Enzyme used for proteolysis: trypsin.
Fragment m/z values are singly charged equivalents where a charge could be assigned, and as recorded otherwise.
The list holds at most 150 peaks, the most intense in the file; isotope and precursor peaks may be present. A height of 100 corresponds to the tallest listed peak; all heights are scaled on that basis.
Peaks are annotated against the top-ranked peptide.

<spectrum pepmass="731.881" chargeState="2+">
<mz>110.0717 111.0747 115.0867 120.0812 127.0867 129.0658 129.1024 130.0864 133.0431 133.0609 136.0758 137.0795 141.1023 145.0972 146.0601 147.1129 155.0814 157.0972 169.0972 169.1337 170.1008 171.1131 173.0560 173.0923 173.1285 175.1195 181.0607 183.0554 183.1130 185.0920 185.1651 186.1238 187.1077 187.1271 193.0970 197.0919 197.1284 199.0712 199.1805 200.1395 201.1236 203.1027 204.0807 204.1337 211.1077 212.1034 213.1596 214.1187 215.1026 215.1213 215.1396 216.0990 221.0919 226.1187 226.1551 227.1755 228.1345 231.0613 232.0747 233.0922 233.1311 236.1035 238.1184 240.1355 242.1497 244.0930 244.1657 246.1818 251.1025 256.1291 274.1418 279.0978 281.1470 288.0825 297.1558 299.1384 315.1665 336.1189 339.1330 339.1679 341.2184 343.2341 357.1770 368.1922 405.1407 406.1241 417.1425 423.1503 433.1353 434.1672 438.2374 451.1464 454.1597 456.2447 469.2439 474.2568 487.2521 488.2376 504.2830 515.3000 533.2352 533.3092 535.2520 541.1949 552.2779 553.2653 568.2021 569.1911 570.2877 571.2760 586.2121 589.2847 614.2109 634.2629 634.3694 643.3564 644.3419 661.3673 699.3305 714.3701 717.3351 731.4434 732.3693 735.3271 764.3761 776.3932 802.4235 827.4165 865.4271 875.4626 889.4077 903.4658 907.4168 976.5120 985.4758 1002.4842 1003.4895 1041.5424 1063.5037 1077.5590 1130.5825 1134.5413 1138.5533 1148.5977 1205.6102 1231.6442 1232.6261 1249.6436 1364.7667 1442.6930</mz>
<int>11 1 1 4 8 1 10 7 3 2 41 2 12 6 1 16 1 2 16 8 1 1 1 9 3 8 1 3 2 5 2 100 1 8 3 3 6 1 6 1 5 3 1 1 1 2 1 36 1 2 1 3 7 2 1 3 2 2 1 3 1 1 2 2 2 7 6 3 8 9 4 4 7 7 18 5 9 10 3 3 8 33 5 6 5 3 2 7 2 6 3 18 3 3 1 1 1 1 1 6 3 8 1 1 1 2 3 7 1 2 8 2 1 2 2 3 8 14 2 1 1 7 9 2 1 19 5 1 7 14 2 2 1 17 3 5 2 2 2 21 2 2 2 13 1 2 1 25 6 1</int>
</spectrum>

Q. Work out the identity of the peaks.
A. y1 = 147.1129, y2 = 246.1818, y3 = 343.2341, y4 = 533.3092, y5 = 661.3673, y6 = 776.3932, y7 = 875.4626, y7++ = 438.2374, y8 = 976.5120, y9 = 1077.5590, y10 = 1148.5977, y11 = 1249.6436, b2 = 214.1187, b3 = 315.1665, b5 = 487.2521, y1-H2O = 129.1024, y1-NH3 = 130.0864, y4-H2O = 515.3000, y5-NH3 = 644.3419, y10-H2O = 1130.5825, y11-H2O = 1231.6442, y11-NH3 = 1232.6261, b2-NH3 = 197.0919, b3-H2O = 297.1558, b4-H2O = 368.1922, b5-H2O = 469.2439, b6-H2O = 570.2877, b6-NH3 = 571.2760, a2 = 186.1238, internal-TA-CO = 145.0972, internal-TA-H2O = 155.0814, internal-PV-CO = 169.1337, internal-TA = 173.0923, internal-VT-CO = 173.1285, internal-VT-H2O = 183.1130, internal-TT-H2O = 185.0920, internal-VD-CO = 187.1077, internal-PV = 197.1284, internal-VT = 201.1236, internal-TT = 203.1027, internal-VD = 215.1026, internal-DQ-CO = 216.0990, internal-DQ = 244.0930, internal-TAT-H2O = 256.1291, internal-TAT = 274.1418, internal-DQW(+3.99) = 434.1672, internal-VDQW(+3.99) = 533.2352, a2 isotope = 187.1271, b2 isotope = 215.1213

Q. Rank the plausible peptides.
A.
  NVTATTVDQW(+3.99)PVK (confidence 90%)

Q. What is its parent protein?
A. Protein purity of essence isoform X1 (LOC118262946, A0A9R0DUV4, Spodoptera frugiperda), residues 5205 to 5217; the same sequence is also encoded elsewhere (other genes: 1).

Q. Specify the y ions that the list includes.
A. y1, y2, y3, y4, y5, y6, y7, y8, y9, y10 and y11.

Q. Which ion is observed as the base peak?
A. The peak at m/z 186.1238 comes from a2, that is, the first 2 residues (NV), charge 1+, minus CO.